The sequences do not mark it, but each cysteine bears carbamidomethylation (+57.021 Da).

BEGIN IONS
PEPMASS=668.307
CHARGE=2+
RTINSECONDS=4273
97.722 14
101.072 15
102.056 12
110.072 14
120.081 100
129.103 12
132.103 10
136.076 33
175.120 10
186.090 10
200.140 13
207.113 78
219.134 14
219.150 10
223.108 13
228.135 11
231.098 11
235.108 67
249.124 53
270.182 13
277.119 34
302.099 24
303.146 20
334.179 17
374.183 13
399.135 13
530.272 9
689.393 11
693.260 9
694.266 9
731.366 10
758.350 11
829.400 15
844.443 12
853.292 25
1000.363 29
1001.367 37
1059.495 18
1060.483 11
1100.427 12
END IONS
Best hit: FETEANNGVAHF (prob. 0.99)
Theoretical neutral mass: 1334.5891 Da | Intensity explained: 36% | Cleavage: one end was not made by the enzyme | Residues whose order the peaks leave open: F1-E2, T3-E4, G8-V9, H11-F12
Peak annotations:
  120.08 immonium F
  249.12 a2
  277.12 b2
  303.15 y2
  1059.50 y10
  829.40 y8
  110.07 immonium H
  374.18 y3
  102.06 immonium E
  228.14 int(GVA)
  758.35 y7
  530.27 y5

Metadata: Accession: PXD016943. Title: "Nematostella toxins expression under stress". The sample was taken from Nematostella vectensis. Sample details: material: whole polyps (3 females pooled); strain: North Carolina population; treatment: control (20 °C, normal conditions). The enzyme used for digestion was trypsin. Measured on Q Exactive (HCD).